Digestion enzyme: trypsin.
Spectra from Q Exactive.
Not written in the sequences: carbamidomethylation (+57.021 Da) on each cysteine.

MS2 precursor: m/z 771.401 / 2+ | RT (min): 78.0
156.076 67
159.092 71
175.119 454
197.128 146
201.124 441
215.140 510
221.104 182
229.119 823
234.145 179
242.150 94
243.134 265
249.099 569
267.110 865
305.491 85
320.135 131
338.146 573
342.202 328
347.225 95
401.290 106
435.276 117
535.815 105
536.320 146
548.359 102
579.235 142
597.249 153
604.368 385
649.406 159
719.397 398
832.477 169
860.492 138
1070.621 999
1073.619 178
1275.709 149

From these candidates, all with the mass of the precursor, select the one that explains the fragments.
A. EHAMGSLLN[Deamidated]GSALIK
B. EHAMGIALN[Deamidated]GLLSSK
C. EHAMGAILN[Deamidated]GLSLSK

C, i.e. EHAMGAILN[Deamidated]GLSLSK.

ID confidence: very strong
Peaks accounted for: 234.145 y2 | 347.225 y3 | 604.368 y6 | 719.397 y7 | 832.477 y8 | 1073.619 y11 | 1275.709 y13 | 267.110 b2 | 338.146 b3 | 597.249 b6 | 249.099 b2-H2O | 320.135 b3-H2O | 579.235 b6-H2O | 201.124 LS internal | 229.119 LN[Deamidated] internal | 242.150 GAI internal | 342.202 ILN[Deamidated] internal